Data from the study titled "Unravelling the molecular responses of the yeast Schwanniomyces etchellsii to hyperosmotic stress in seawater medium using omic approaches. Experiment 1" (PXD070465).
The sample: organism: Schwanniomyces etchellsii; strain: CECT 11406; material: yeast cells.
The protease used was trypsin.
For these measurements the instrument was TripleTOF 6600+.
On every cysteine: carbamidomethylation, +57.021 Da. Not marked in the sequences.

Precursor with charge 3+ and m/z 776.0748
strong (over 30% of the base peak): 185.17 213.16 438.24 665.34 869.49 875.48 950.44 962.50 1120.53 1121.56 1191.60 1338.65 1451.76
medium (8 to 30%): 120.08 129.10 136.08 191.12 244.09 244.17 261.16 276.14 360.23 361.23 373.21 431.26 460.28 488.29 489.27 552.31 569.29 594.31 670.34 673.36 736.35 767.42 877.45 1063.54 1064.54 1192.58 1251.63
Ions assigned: 594.31 (y5), 665.34 (y6 +A), 875.48 (y8 +PL), 438.24 (y8^2), 962.50 (y9 +S), 552.31 (b4), 569.29 (b9^2), 1251.63 (b10 +N), 1451.76 (b12 +LS), 877.45 (b7-H2O), 120.08 (immonium F), 136.08 (immonium Y)
Leading candidate: KIYFVEDIENLSPLANAYAR, probability 90%
Theoretical neutral mass: 2325.2005 Da
Precursor mass error: +0.9 ppm
Explained intensity: 31%
Bonds covered: 7 of 19
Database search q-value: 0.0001
Measured neutral mass: 2325.203 Da
Order not shown by the fragments: K1-F4, V5-E9, P13-L14, N16-R20